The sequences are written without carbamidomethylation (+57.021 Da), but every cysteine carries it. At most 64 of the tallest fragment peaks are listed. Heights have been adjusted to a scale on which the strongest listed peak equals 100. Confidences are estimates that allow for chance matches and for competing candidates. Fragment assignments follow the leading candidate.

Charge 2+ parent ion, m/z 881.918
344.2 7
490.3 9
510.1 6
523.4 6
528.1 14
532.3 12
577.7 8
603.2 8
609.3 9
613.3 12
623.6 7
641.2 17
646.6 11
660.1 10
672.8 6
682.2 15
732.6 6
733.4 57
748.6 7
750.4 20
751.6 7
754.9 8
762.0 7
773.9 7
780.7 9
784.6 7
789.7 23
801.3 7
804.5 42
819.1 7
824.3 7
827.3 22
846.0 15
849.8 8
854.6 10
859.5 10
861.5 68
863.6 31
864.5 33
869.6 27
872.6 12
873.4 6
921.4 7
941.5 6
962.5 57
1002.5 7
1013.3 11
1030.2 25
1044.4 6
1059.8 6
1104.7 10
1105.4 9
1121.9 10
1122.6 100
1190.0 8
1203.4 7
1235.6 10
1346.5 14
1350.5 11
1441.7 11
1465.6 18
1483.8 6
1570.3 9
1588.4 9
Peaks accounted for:
532.3,y4
733.4,y6 +SN
804.5,y7 +A
861.5,y8 +G
962.5,y9 +T
1122.6,y10 +C
1235.6,y11 +I
1350.5,y12 +D
1465.6,y13 +D
789.7,y14^2 +L
528.1,b5
641.2,b6 +I
801.3,b7 +C
1030.2,b10 +TGA
1346.5,b13 +SND
1105.4,y10-17
510.1,b5-18
623.6,b6-18
941.5,b9-18
1441.7,b14-18
613.3,a6
1002.5,a10
Putative peptide: IALDDICTGASNDIER
Chance of being right: 99%
Modified residues: only the fixed ones
Molecular formula: C71H119N21O29S
Neutral mass: 1761.821 Da
Residues whose order the peaks leave open: I1-A2, S11-N12, I14-R16

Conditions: The study covers Acetobacterium wieringae and Anaerotignum neopropionicum DSM 3847. Protein cleavage by trypsin. Peptides were fragmented with CID and the spectra were recorded on LTQ Orbitrap. Fragment masses are of low resolution, good to about 0.5 m/z.